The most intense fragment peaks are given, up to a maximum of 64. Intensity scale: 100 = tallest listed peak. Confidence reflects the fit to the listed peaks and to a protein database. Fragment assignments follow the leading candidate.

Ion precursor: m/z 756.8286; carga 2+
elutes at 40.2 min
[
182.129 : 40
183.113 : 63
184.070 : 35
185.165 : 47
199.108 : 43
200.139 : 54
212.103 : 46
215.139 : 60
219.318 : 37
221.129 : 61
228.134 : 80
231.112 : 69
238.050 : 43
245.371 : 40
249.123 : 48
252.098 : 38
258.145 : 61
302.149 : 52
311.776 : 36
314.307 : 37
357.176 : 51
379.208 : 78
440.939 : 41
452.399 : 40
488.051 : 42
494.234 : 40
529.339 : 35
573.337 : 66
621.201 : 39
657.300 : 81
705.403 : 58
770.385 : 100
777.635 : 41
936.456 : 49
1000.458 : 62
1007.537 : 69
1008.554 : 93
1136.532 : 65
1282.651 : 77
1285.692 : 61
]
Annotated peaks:
770.39 y6
657.30 y5
379.21 y3
231.11 b2-H2O
1000.46 y8-CH4SO
221.13 a2
302.15 b3-H2O
249.12 b2
494.23 y4
Proposed sequence: FTAEM(+15.99)M(+15.99)LYDFGR
Match confidence: probable, 90%
Mods: oxidation on M5 and oxidation on M6
Formula: C67H97N15O21S2
Monoisotopic mass: 1511.6425 Da
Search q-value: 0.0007
Measured neutral mass: 1511.643 Da
Stretches of unproven order: F1-T2, A3-M6, F10-R12

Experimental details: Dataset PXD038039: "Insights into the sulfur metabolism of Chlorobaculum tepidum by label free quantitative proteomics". Derived from Chlorobaculum tepidum TLS. The sample: material: extracellular sulfur globules; time: 40 hours post incubation. The protein sample was treated with trypsin for digestion. MS2 fragmentation method: HCD.